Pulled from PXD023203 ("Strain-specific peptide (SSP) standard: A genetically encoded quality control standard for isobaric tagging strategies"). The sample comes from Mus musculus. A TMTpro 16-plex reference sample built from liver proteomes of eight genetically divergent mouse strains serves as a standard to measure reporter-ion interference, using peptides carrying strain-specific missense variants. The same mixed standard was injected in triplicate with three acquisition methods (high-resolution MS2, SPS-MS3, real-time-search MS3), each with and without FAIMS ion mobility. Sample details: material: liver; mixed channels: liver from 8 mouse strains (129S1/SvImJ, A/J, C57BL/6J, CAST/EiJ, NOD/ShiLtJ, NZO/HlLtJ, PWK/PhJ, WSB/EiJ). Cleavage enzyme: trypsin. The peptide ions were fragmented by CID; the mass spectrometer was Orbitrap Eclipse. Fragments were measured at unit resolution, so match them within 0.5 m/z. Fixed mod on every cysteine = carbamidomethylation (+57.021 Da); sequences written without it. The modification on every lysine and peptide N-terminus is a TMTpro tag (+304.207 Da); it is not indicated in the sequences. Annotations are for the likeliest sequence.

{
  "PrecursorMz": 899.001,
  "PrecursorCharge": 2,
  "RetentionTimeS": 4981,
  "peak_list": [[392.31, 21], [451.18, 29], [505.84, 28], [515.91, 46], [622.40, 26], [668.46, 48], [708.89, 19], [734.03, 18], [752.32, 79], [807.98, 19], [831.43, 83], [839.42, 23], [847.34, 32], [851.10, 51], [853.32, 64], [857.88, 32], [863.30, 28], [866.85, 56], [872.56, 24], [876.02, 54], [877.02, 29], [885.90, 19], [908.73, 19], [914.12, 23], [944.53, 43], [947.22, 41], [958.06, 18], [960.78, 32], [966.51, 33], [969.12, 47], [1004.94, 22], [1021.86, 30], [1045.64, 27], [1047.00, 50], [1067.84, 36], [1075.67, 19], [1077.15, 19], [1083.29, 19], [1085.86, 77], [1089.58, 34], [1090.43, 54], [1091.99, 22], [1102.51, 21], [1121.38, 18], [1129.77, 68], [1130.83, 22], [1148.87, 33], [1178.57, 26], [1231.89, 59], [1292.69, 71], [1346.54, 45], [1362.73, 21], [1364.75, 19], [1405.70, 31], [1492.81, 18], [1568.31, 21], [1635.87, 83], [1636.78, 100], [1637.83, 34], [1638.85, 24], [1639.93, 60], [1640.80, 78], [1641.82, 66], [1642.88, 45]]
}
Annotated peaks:
392.31 → b1
451.18 → y1
668.46 → b3
752.32 → y4
831.43 → b4
853.32 → y5
944.53 → b5
966.51 → y6
1045.64 → b6
1102.51 → b7
1129.77 → y7
1130.83 → y7 M+1
1292.69 → y8
1346.54 → b9
1405.70 → y9
Proposed peptides:
#1 SIYYITGES(+27.99)K (90%)
Mods: formylation on S9; Chemical formula: C70[13C]14H131N13[15N]4O25; Source protein: Heat shock protein HSP 90-beta (Hsp90ab1, P11499); Location: 482-491; Protein's organism: Mus musculus; Stretches of unproven order: E8-S9